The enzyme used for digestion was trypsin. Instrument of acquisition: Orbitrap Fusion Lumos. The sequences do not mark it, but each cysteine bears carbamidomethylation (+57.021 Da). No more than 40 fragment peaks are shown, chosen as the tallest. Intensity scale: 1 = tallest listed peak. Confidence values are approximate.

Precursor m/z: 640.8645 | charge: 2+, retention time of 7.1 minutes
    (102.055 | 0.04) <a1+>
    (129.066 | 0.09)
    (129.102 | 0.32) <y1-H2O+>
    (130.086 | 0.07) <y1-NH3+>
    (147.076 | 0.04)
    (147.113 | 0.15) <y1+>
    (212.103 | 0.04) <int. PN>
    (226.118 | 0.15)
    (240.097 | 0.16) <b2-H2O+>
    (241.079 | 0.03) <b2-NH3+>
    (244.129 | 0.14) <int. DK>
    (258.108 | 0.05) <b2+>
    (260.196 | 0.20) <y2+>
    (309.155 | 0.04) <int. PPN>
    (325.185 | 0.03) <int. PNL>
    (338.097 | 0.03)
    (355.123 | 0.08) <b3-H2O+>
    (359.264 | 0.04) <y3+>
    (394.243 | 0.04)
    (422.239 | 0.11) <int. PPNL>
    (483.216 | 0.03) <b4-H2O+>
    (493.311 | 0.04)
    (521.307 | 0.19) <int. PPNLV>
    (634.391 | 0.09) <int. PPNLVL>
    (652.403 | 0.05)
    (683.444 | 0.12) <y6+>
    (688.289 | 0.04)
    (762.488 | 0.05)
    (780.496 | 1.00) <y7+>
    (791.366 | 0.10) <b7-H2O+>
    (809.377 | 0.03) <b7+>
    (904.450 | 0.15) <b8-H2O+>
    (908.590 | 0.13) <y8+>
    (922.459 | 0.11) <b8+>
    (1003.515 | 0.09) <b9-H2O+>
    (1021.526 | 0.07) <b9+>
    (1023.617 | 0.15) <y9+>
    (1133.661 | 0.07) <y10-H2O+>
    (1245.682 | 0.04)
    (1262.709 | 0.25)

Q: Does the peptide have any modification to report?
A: None.

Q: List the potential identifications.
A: EQDKPPNLVLK
Assignment confidence: 0.99
Not ruled out: nothing close